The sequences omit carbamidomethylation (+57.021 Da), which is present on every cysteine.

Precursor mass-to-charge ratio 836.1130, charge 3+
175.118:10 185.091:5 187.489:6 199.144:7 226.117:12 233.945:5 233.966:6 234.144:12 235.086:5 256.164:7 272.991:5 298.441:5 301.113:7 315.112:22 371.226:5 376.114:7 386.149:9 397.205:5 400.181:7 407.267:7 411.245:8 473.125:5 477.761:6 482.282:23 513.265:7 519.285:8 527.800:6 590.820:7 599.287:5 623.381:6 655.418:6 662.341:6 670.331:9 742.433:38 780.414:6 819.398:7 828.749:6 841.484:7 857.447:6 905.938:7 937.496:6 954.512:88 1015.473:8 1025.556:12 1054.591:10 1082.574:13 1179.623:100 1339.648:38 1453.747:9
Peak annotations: 175.118 = y1 +R; 411.245 = y3 +HV; 482.282 = y4 +A; 742.433 = y6 +FL; 857.447 = y7 +D; 954.512 = y8 +P; 477.761 = y8²⁺; 1025.556 = y9 +A; 1082.574 = y10 +G; 1179.623 = y11 +P; 1339.648 = y12 +C; 670.331 = y12²⁺; 655.418 = b6; 841.484 = b8 +AD; 1054.591 = b10 +NV; 527.800 = b10²⁺; 937.496 = b9-H2O; 519.285 = b10-NH3²⁺; 226.117 = internal-PGA; 301.113 = internal-ADN; 315.112 = internal-CPG; 371.226 = internal-GTVL; 386.149 = internal-CPGA; 400.181 = internal-ADNV
Best match: [+43.0058]-KGTVLLADNVICPGAPDFLAHVR (very high, 99%)
Modified residues: carbamylation on the N-terminus; Error: +0.4 ppm; Bond coverage: 13 of 22; From protein: Catechol O-methyltransferase (COMT, P21964); Stretches of unproven order: K1-L6, A7-D8, N9-V10, F18-L19, H21-V22

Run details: Origin (species): Homo sapiens. Conditions of this sample: material: lung tissue; clinical group: adjacent non-tumor lung; method: label-free LC-MS/MS, Q Exactive, basic reversed-phase fractionation; fraction: bRPLC fraction 01. The proteins had been digested by trypsin. Fragmentation by HCD.